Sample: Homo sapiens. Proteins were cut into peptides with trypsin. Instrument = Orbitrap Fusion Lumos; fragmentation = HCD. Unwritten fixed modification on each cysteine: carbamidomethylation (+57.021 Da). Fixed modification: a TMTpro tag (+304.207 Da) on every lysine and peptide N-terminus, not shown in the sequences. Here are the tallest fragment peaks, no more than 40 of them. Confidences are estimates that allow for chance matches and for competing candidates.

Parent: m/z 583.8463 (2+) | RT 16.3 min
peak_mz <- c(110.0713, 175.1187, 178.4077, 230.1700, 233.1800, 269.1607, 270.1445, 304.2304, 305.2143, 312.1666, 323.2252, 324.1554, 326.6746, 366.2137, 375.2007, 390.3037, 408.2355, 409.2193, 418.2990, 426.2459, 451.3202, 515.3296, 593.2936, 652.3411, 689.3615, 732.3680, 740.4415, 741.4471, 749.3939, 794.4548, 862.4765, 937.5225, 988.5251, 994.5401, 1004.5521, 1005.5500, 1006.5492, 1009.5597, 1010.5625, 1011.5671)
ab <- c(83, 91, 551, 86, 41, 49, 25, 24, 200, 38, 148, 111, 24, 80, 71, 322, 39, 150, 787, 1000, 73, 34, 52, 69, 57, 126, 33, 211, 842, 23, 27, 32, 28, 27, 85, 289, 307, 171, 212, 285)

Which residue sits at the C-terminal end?
Arginine, symbol R.

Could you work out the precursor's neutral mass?
Result 1165.678 Da; calc: (m/z − 1.00728) × 2.

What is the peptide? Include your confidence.
- IPPEPPGR: 90%

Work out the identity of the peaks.
175.1187	y1
305.2143	cleaved tag
312.1666	y3-NH3
324.1554	PPE internal
326.6746	y6^2
375.2007	y7^2
390.3037	a1
408.2355	y4-H2O
409.2193	y4-NH3
418.2990	b1
426.2459	y4
652.3411	y6
732.3680	y7-NH3
741.4471	b4
749.3939	y7

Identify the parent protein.
SAP30-binding protein (SAP30BP, Q9UHR5), residues 119 to 126.

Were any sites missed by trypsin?
It has none.

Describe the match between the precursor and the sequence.
The calculated m/z comes out at 583.8463, for an error of 0.0 ppm.